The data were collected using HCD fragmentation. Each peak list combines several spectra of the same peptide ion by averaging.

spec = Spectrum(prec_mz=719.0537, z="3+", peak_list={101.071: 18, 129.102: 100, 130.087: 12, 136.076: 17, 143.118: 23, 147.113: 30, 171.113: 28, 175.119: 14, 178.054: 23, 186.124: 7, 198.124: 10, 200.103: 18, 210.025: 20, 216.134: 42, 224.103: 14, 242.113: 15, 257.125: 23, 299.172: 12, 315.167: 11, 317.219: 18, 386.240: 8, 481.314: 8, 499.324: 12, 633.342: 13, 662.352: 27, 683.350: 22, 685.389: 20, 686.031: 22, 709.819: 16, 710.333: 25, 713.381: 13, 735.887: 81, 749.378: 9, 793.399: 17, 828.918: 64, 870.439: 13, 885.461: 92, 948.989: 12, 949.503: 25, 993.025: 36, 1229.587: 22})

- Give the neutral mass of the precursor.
  2154.139 Da, from (m/z − 1.00728) × 3.

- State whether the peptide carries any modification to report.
  No, none to report.

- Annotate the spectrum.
  y1 (147.113); y3 (317.219); y13²⁺ (735.887); y14²⁺ (793.399); y15²⁺ (828.918); y16²⁺ (885.461); y17²⁺ (949.503); y17³⁺ (633.342); y18²⁺ (993.025); y18³⁺ (662.352); y19³⁺ (686.031); b2 (171.113); b4 (386.240); b5 (499.324); b7 (685.389); b16²⁺ (870.439); y1-H2O (129.102); y1-NH3 (130.087); b5-H2O (481.314); a2 (143.118); parent-NH3³⁺ (713.381); int. SK-H2O (198.124); int. SK (216.134); Q immonium (101.071)

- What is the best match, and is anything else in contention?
  #1 VASKLADLRGQNEDQNVGIK - 99%